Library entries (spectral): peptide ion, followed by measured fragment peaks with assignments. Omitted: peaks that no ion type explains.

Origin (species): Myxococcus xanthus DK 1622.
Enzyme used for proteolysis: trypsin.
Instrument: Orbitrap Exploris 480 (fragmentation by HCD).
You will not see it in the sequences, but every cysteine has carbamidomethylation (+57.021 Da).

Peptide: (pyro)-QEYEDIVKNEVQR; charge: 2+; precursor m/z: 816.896
265.117 : 3 <EY-28 internal>; 286.146 : 4 <y2-17>; 293.113 : 14 <EY internal>; 303.179 : 13 <y2>; 376.151 : 7 <a3>; 387.216 : 4 <y6(2+)>;
390.129 : 7 <YED-18 internal>; 402.246 : 17 <y3>; 404.145 : 31 <b3>; 408.140 : 40 <YED internal>; 436.753 : 4 <y7(2+)>; 493.294 : 24 <y8(2+)>;
505.193 : 3 <a4>; 531.288 : 12 <y4>; 533.189 : 19 <b4>; 542.296 : 3 <y9-17(2+)>; 550.806 : 26 <y9(2+)>; 615.332 : 11 <y10(2+)>;
628.305 : 5 <y5-17>; 630.204 : 8 <b5-18>; 645.332 : 59 <y5>; 648.214 : 74 <b5>; 696.862 : 11 <y11(2+)>; 697.366 : 15 <y11(2+) M+1>;
733.306 : 7 <a6>; 756.396 : 6 <y6-17>; 761.296 : 21 <b6>; 773.427 : 100 <y6>; 807.894 : 12 <prec-18(2+)>; 808.390 : 29 <prec-17(2+)>;
855.458 : 4 <y7-17>; 860.365 : 6 <b7>; 872.496 : 77 <y7>; 985.582 : 15 <y8>; 1100.611 : 17 <y9>; 1229.647 : 6 <y10>;
1231.566 : 8 <b10>; 1375.685 : 13 <y11-17>; 1458.693 : 3 <b12>
P(correct): 0.99

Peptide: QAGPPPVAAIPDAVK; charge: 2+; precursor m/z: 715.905
252.134 : 5 <GPP internal>; 257.124 : 14 <b3>; 284.125 : 12 <PDA internal>; 317.217 : 8 <y3>; 337.150 : 23 <b4-17>; 354.173 : 8 <b4>;
383.192 : 5 <PDAV internal>; 434.200 : 9 <b5-17>; 490.790 : 9 <y10(2+)>; 529.298 : 57 <y5>; 539.319 : 48 <y11(2+)>; 587.846 : 100 <y12(2+)>;
616.358 : 20 <y13(2+)>; 630.317 : 10 <b7-17>; 642.387 : 13 <y6>; 701.365 : 10 <b8-17>; 706.899 : 92 <prec-18(2+)>; 713.424 : 22 <y7>;
772.390 : 7 <b9-17>; 784.457 : 32 <y8>; 884.502 : 13 <b10-18>; 885.478 : 6 <b10-17>; 902.508 : 5 <b10>; 980.580 : 67 <y10>;
1077.632 : 91 <y11>; 1174.688 : 24 <y12>; 1231.705 : 37 <y13>
P(correct): 0.99

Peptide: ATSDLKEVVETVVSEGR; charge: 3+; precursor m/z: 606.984
312.155 : 11 <VET-18 internal>; 330.167 : 10 <VET internal>; 361.183 : 9 <y3>; 448.215 : 51 <y4>; 488.235 : 6 <b5>; 547.283 : 100 <y5>;
578.304 : 12 <b11-18(2+)>; 646.354 : 29 <y6>; 745.375 : 10 <b7>; 747.400 : 24 <y7>; 823.936 : 8 <y15(2+)>; 844.446 : 27 <b8>;
858.432 : 7 <y8-18>; 876.443 : 19 <y8>; 943.505 : 18 <b9>; 1072.553 : 11 <b10>; 1173.605 : 10 <b11>
P(correct): 0.99

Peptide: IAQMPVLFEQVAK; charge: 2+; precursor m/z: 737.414
260.107 : 4 <QM internal>; 285.193 : 3 <a3>; 310.212 : 2 <PVL internal>; 313.187 : 65 <b3>; 331.142 : 3 <AQM internal>; 416.231 : 2 <a4>;
444.228 : 7 <b4>; 445.277 : 2 <y4>; 515.801 : 14 <y9(2+)>; 574.325 : 5 <y5>; 581.320 : 4 <y10(2+)>; 586.322 : 2 <PVLFE internal>;
636.345 : 6 <y11-18(2+)>; 714.383 : 5 <PVLFEQ internal>; 721.388 : 11 <y6>; 834.474 : 12 <y7>; 933.543 : 5 <y8>; 1030.594 : 100 <y9>;
1161.635 : 19 <y10>; 1289.692 : 4 <y11>; 1360.736 : 3 <y12>
P(correct): 0.90

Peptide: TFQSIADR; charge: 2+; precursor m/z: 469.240
273.119 : 4 <y2-17>; 290.148 : 7 <y2>; 336.178 : 26 <y6-18(2+)>; 344.157 : 3 <y3-17>; 361.182 : 25 <y3>; 377.182 : 4 <b3>;
410.206 : 3 <y7-17(2+)>; 418.713 : 3 <y7(2+)>; 474.266 : 15 <y4>; 561.300 : 77 <y5>; 671.347 : 11 <y6-18>; 672.333 : 27 <y6-17>;
689.358 : 100 <y6>; 836.425 : 4 <y7>
P(correct): 0.99